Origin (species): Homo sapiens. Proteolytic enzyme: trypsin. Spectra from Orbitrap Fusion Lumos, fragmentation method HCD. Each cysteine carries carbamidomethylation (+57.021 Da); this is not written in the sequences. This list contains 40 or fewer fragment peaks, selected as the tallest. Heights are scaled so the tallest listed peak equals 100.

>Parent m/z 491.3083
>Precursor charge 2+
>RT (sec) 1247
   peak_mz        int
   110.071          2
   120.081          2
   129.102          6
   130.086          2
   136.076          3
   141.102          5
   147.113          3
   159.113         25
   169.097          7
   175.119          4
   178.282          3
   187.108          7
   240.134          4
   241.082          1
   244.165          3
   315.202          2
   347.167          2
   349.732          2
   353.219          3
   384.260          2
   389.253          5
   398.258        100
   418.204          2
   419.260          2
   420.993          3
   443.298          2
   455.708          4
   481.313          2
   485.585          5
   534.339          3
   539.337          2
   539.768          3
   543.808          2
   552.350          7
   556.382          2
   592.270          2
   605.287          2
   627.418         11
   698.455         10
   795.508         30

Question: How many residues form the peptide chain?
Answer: The peptide is 10 residues long.

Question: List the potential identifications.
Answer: SVPAALKAPK 0.99

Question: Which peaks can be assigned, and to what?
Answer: 147.113 [y1] | 244.165 [y2] | 315.202 [y3] | 443.298 [y4] | 556.382 [y5] | 627.418 [y6] | 698.455 [y7] | 349.732 [y7^2] | 795.508 [y8] | 398.258 [y8^2] | 187.108 [b2] | 129.102 [y1-H2O] | 130.086 [y1-NH3] | 169.097 [b2-H2O] | 159.113 [a2] | 240.134 [PAA internal] | 353.219 [PAAL internal] | 384.260 [AALK internal] | 481.313 [PAALK internal] | 552.350 [PAALKA internal]